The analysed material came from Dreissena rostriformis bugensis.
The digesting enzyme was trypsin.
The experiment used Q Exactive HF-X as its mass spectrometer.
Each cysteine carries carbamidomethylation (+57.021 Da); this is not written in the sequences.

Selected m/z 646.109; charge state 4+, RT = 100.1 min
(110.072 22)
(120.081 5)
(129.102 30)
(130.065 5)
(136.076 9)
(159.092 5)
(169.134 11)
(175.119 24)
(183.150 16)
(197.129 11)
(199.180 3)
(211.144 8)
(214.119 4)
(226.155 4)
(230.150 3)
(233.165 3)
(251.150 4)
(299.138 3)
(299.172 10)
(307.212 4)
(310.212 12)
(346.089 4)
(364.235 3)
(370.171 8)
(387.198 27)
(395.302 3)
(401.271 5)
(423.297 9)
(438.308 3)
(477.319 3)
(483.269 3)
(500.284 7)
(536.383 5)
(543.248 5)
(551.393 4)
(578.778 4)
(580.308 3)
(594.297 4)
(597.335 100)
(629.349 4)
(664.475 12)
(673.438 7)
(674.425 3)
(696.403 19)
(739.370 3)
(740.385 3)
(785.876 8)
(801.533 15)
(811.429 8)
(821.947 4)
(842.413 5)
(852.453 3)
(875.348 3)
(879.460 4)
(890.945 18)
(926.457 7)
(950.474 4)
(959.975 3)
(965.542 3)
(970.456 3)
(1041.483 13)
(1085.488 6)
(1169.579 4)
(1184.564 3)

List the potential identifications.
KPVLLLHPLGGWTKDDDVPLPDR
Match probability: 0.99

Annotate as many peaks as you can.
175.12	y1
387.20	y3
500.28	y4
597.34	y5
299.17	y5^2+
696.40	y6
811.43	y7
926.46	y8
1041.48	y9
1169.58	y10
785.88	y14^2+
842.41	y15^2+
890.95	y16^2+
594.30	y16^3+
226.16	b2
438.31	b4
551.39	b5
664.48	b6
801.53	b7
401.27	b7^2+
629.35	b17^3+
370.17	y3-17
580.31	y5-17
950.47	y17-18^2+
307.21	b3-18
211.14	b4-17^2+
169.13	internal-PV-28
197.13	internal-PV
230.15	internal-TK
251.15	internal-LH
310.21	internal-PVL
346.09	internal-DDD
364.24	internal-LLH
423.30	internal-PVLL
477.32	internal-LLLH
536.38	internal-PVLLL
673.44	internal-PVLLLH
110.07	immonium H
159.09	immonium W

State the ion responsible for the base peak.
The peak at m/z 597.335 comes from y5, that is, the last 5 residues (PLPDR), charge 1+.

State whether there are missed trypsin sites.
The count is 1, after K14.